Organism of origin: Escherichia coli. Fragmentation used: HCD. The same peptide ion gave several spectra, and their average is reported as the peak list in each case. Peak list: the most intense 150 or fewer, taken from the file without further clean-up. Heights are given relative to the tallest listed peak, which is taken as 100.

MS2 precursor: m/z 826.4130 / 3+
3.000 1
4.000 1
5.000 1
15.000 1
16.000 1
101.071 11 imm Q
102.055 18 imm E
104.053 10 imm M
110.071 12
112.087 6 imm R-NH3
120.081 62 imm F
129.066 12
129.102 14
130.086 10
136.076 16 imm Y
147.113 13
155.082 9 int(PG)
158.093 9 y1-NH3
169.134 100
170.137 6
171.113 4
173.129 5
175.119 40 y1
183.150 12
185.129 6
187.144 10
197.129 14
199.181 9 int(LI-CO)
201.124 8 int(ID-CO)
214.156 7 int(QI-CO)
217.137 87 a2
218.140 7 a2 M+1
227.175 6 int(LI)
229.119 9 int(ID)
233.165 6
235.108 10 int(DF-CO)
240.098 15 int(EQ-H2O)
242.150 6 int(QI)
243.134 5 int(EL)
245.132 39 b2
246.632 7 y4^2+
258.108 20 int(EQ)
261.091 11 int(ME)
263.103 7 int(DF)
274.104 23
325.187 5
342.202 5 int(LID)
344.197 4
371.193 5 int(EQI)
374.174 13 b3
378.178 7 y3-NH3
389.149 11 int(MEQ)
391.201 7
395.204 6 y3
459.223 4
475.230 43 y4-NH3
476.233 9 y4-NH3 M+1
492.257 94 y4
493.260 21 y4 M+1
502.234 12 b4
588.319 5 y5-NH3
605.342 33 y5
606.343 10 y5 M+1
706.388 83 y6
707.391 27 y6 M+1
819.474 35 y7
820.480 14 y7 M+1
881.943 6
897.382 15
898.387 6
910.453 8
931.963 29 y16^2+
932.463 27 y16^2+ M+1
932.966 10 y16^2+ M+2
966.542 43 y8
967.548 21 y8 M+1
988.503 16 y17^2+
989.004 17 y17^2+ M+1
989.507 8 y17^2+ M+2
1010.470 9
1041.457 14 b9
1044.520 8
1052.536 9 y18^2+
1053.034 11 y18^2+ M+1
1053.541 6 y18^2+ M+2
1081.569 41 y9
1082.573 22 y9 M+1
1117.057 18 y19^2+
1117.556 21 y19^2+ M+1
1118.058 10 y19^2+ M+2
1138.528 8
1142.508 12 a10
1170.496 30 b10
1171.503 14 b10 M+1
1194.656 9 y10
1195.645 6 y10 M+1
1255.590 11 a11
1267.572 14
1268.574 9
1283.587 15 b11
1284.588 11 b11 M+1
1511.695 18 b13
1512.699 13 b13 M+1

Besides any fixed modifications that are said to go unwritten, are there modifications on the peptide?
Yes, list a sodium ion in place of a proton on D9.

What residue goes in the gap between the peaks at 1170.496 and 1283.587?
Subtraction gives 113.091, which matches the residue mass of leucine or isoleucine (L/I) (113.084).

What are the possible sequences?
LMEQITTSDELIDFLTLPGYR with a sodium ion in place of a proton (+21.982 Da) (unlocalised)
Certainty: very strong, 99%

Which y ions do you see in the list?
y1, y3, y4, y5, y6, y7, y8, y9, y10, y16, y17, y18 and y19.

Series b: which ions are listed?
b2, b3, b4, b9, b10, b11 and b13.

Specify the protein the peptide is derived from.
Malate synthase A (aceB, P08997), residues 510 to 530.

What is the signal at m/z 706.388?
The ion at m/z 706.388 is y6, corresponding to the last 6 residues (TLPGYR), charge 1+.